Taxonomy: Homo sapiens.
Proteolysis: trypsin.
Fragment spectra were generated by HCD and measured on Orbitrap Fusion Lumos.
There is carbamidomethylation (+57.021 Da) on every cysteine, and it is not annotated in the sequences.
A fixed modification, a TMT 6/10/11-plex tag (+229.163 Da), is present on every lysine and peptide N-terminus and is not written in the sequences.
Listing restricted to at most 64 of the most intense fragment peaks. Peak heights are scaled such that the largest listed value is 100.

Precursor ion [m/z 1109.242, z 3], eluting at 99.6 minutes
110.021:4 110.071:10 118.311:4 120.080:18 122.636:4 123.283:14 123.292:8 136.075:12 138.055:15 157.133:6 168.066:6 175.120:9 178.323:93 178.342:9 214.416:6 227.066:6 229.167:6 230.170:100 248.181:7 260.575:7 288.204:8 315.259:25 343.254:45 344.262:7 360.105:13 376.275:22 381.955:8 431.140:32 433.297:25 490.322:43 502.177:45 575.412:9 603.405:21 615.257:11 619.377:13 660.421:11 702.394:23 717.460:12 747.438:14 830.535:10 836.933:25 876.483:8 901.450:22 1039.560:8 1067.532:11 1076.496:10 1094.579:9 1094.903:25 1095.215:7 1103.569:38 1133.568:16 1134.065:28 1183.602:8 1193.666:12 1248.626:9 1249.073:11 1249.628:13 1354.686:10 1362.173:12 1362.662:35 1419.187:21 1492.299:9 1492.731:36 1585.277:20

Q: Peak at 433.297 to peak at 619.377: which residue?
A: Here the gap is 186.080, a match for tryptophan (W) with its residue mass of 186.079.

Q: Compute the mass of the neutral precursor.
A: Computed: 3324.704 Da. Method: (m/z − 1.00728) × 3.

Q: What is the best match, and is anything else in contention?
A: LFIGGLSFETTEESLRNYYEQWGK (prob. 99%)

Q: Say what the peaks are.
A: 230.17 [cleaved tag], 343.25 [b1], 490.32 [b2], 1103.57 [parent-17^3+], 433.30 [y2], 836.93 [y11^2+], 315.26 [a1], 901.45 [y12^2+], 376.28 [y1], 603.41 [b3], 120.08 [Imm-F], 747.44 [y4], 619.38 [y3], 717.46 [b5], 136.08 [Imm-Y], 1193.67 [b9], 1362.17 [y21^2+], 660.42 [b4], 830.54 [b6], 575.41 [a3], 1039.56 [y6], 876.48 [y5]